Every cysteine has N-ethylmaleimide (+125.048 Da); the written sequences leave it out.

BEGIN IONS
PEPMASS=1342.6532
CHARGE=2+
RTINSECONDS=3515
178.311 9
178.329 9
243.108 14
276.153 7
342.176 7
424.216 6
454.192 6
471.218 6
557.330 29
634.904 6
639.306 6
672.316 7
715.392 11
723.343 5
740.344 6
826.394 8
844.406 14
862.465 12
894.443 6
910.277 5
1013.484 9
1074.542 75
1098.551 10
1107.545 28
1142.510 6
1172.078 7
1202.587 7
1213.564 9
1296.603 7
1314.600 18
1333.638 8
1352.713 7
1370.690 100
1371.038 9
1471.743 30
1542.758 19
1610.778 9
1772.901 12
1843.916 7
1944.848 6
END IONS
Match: NGAVEPATTATEATPAQPDFGTPAIEK (firm, 99%)
Mods: none; Chemical formula: C116H182N30O43; Explained intensity: 85%; Bonds covered: 17 of 26; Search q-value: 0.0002; Precursor neutral mass: 2683.292 Da; Order not shown by the fragments: N1-A3, P6-A7, P15-A16, P18-D19, G21-T22, P23-I25, E26-K27
Annotation: b3 243.108 | y2 276.153 | b4 342.176 | b5-NH3 454.192 | b5 471.218 | y5 557.330 | b7 639.306 | y7 715.392 | b8-NH3 723.343 | b8 740.344 | y8 862.465 | b10-H2O 894.443 | b11 1013.484 | y10 1074.542 | y22-H2O^2 1098.551 | y22^2 1107.545 | b12 1142.510 | y23^2 1172.078 | y11 1202.587 | b13 1213.564 | b14-H2O 1296.603 | b14 1314.600 | precursor-H2O^2 1333.638 | y13 1370.690 | y14 1471.743 | y15 1542.758 | b17 1610.778 | y17 1772.901 | y18 1843.916

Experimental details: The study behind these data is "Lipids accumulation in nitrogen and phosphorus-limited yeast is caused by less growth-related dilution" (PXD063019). The study's record names Yarrowia lipolytica and Rhodotorula toruloides. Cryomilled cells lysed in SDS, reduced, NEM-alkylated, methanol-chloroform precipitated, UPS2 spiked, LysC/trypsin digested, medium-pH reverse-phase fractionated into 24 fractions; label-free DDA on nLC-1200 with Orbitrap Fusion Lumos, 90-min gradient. The enzyme used for digestion was trypsin. Which fragmentation method? HCD.